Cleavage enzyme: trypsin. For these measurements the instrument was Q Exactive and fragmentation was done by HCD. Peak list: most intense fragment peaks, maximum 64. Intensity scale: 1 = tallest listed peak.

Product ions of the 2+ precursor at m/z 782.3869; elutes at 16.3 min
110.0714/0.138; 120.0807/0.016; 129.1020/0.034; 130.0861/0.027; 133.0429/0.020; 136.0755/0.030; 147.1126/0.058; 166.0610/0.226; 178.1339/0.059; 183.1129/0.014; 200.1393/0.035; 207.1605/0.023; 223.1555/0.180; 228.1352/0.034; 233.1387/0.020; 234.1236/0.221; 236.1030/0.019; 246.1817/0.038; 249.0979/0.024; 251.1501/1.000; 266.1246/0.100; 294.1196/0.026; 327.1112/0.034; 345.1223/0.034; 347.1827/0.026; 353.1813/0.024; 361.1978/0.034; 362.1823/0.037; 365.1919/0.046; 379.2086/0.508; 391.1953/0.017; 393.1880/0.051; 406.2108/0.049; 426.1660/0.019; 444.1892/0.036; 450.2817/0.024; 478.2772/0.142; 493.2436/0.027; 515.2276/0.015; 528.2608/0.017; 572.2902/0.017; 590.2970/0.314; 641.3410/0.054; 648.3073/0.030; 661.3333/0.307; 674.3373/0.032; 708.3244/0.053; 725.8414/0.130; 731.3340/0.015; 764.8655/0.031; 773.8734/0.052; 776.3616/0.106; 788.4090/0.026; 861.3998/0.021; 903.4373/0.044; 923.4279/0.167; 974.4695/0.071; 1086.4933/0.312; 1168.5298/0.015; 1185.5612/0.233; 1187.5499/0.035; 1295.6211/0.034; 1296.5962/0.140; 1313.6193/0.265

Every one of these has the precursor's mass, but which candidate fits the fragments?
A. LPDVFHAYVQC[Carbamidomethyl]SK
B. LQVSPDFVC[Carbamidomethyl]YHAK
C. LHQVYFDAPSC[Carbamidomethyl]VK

LHQVYFDAPSC[Carbamidomethyl]VK (C). Tally of matched b and y ions: 2 for A, 2 for B and 19 for C.

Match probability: 0.99
What each peak is: 110.0714 is Imm-H; 120.0807 is Imm-F; 129.1020 is y1-H2O; 130.0861 is y1-NH3; 133.0429 is Imm-C(cam); 136.0755 is Imm-Y; 147.1126 is y1; 200.1393 is int QV-CO; 223.1555 is a2; 228.1352 is int QV; 233.1387 is b2-H2O; 246.1817 is y2; 251.1501 is b2; 266.1246 is int HQ; 327.1112 is int PSC[Carbamidomethyl]-H2O; 345.1223 is int PSC[Carbamidomethyl]; 361.1978 is b3-H2O; 362.1823 is b3-NH3; 365.1919 is int HQV; 379.2086 is b3; 391.1953 is int QVY; 406.2108 is y3; 426.1660 is int YFD; 444.1892 is int PSC[Carbamidomethyl]V; 450.2817 is a4; 478.2772 is b4; 493.2436 is y4; 572.2902 is y5-H2O; 590.2970 is y5; 641.3410 is b5; 648.3073 is y11-H2O++; 661.3333 is y6; 725.8414 is y12++; 773.8734 is precursor-NH3++; 776.3616 is y7; 788.4090 is b6; 903.4373 is b7; 923.4279 is y8; 974.4695 is b8; 1086.4933 is y9; 1168.5298 is y10-NH3; 1185.5612 is y10; 1296.5962 is y11-NH3; 1313.6193 is y11